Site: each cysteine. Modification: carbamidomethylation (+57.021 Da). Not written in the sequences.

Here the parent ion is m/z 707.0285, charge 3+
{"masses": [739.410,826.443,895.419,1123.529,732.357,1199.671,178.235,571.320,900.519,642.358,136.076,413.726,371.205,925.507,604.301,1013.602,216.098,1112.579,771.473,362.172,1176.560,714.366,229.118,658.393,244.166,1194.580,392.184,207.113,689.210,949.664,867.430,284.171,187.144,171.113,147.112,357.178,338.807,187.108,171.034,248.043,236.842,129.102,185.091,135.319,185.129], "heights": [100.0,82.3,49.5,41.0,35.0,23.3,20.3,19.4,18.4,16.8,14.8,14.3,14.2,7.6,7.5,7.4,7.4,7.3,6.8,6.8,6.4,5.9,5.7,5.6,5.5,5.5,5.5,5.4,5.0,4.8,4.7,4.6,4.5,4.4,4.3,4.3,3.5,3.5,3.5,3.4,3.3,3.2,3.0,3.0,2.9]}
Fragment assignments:
y(1) +K	147.112
y(2) +H	284.171
y(3) +S	371.205
y(5) +TV	571.320
y(6) +A	642.358
y(7) +P	739.410
y(8) +S	826.443
y(8)^2	413.726
y(9) +V	925.507
b(3) +TPY	362.172
b(5) +LE	604.301
b(6) +Q	732.357
b(7) +Y	895.419
b(9) +LD	1123.529
b(10) +A	1194.580
y(1)-H2O	129.102
b(10)-H2O	1176.560
a(2)	171.113
a(7)	867.430
internal SP	185.091
internal VS	187.108
internal LD	229.118
internal SPAT	357.178
internal YLD	392.184
Y immonium	136.076
Possible identities: {"TPYLEQYLDAVSPATVSHK": "high, 98%"}
Precursor error: +0.2 ppm | Cleavages seen: 13 of 18 | Taxon: Trichoplusia ni | Precursor neutral mass: 2118.064 Da | Order taken from the database: T1-Y3, L4-E5, L8-D9, T15-V16

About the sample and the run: The study covers Spodoptera frugiperda and Trichoplusia ni. Recorded for this sample: strain: High Five; material: cells; extract: tryptic peptides, high pH reversed-phase prefractionated; method: MaxQuant Andromeda peak list, HCD FTMS. Protein digestion was performed with trypsin. Processing: isotope clusters collapsed and converted to charge 1; other peaks left as measured.